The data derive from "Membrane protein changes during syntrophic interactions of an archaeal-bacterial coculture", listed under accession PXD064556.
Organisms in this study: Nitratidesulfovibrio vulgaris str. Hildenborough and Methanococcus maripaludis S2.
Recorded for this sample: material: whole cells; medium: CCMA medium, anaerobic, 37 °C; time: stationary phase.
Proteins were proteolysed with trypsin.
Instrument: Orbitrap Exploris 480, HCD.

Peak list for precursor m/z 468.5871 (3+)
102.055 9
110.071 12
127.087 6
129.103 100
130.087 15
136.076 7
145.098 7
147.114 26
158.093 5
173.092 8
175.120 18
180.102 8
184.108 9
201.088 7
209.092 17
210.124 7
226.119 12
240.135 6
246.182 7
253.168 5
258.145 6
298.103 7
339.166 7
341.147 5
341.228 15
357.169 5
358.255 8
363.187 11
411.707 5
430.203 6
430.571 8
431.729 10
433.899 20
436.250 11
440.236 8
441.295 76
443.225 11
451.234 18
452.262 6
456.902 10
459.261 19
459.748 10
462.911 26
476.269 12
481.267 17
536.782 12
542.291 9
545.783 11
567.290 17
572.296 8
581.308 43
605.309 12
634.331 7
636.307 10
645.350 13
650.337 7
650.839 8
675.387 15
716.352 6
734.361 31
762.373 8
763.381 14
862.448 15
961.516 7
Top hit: NKAEVKEELSEK
P(correct): 99%
PTMs: none
Formula: C59H102N16O23
Precursor error: +6.5 ppm
Matched intensity: 49%
Backbone bonds with an ion: 10 of 11
Organism: Methanococcus maripaludis
Stretches of unproven order: S10-E11
Fragment matches:
m/z 147.114: y(1)
m/z 363.187: y(3)
m/z 476.269: y(4)
m/z 605.309: y(5)
m/z 734.361: y(6)
m/z 862.448: y(7)
m/z 431.729: y(7)^2
m/z 961.516: y(8)
m/z 481.267: y(8)^2
m/z 545.783: y(9)^2
m/z 581.308: y(10)^2
m/z 645.350: y(11)^2
m/z 430.571: y(11)^3
m/z 443.225: b(4)
m/z 542.291: b(5)
m/z 129.103: y(1)-H2O
m/z 130.087: y(1)-NH3
m/z 258.145: y(2)-H2O
m/z 173.092: y(3)-H2O^2
m/z 716.352: y(6)-H2O
m/z 536.782: y(9)-H2O^2
m/z 572.296: y(10)-H2O^2
m/z 226.119: b(2)-NH3
m/z 462.911: p-NH3^3
m/z 102.055: imm. E